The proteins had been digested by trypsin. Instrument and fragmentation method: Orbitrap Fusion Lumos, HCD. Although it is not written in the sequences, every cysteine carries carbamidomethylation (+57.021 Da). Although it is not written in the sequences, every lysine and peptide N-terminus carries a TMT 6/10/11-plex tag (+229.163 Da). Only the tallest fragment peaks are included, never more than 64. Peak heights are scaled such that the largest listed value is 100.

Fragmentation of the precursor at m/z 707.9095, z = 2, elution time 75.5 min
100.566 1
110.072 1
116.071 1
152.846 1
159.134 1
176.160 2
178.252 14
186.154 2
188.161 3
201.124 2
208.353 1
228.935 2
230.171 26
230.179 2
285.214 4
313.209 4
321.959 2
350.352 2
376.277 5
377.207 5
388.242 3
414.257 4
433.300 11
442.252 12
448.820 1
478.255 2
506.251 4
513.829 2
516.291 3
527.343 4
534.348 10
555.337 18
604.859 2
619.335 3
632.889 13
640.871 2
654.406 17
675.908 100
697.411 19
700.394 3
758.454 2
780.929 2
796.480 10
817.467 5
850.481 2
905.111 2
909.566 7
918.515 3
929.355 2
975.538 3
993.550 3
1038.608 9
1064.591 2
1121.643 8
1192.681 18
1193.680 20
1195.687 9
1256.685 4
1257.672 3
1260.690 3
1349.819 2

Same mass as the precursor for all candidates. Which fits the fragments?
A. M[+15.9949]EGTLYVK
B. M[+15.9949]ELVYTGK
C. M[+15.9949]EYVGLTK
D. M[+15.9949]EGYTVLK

Selected: B, M[+15.9949]ELVYTGK. Match counts for b and y ions: 5 for A, 10 for B, 5 for C and 5 for D.

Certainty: high
Identified fragments:
prec-64^2: 675.908
whole tag: 230.171
y4: 697.411
b3-64: 555.337
b4-64: 654.406
b2-64: 442.252
y2: 433.300
y3: 534.348
y5: 796.480
y7: 1038.608
y6: 909.566
b1: 377.207
b5-64: 817.467
y1: 376.277
b2: 506.251
b4-18: 700.394
b6-64: 918.515
b3: 619.335
b7-64: 975.538
a2: 478.255